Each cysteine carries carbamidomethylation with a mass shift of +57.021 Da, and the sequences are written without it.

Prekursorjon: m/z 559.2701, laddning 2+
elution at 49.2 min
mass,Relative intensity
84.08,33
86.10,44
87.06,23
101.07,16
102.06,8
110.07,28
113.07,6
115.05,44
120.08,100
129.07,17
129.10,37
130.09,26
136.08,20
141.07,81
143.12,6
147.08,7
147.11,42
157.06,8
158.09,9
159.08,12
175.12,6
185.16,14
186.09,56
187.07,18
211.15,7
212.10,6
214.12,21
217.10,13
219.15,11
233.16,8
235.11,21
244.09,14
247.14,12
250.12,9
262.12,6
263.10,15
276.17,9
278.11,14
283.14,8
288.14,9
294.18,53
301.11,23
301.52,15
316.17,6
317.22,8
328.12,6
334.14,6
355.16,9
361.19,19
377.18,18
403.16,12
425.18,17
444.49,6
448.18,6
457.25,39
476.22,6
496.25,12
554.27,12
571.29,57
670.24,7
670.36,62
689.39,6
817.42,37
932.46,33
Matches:
1. GGADFVNYFK 0.99
Molecular formula: C53H72N12O15 | Theoretical neutral mass: 1116.5240 Da | Error: +1.5 ppm | Intensity explained: 73% | Observed mass: 1116.526 Da
Labelled peaks:
- y1, 147.11
- y2, 294.18
- y3, 457.25
- y4, 571.29
- y5, 670.36
- y6, 817.42
- y7, 932.46
- b2, 115.05
- b3, 186.09
- b4, 301.11
- b5, 448.18
- y1-H2O, 129.10
- y1-NH3, 130.09
- y2-H2O, 276.17
- y4-NH3, 554.27
- a2, 87.06
- a3, 158.09
- GA-CO internal, 101.07
- GA internal, 129.07
- AD-CO internal, 159.08
- AD internal, 187.07
- VN internal, 214.12
- FV-CO internal, 219.15
- DF-CO internal, 235.11
- GAD internal, 244.09
- FV internal, 247.14
- NY-CO internal, 250.12
- DF internal, 263.10
- NY internal, 278.11
- ADF internal, 334.14
- FVN internal, 361.19
- VNY internal, 377.18
- NYF internal, 425.18
- DFVN internal, 476.22
- immonium K-NH3, 84.08
- immonium F, 120.08
- immonium Y, 136.08

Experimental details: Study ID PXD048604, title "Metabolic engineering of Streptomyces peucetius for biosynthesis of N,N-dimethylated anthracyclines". The sample was prepared from Streptomyces peucetius subsp. caesius. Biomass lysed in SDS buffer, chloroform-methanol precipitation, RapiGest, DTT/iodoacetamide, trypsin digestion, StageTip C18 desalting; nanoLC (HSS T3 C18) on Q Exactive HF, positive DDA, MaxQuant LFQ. The peptides come from proteins digested with trypsin. Instrument: Q Exactive HF, HCD.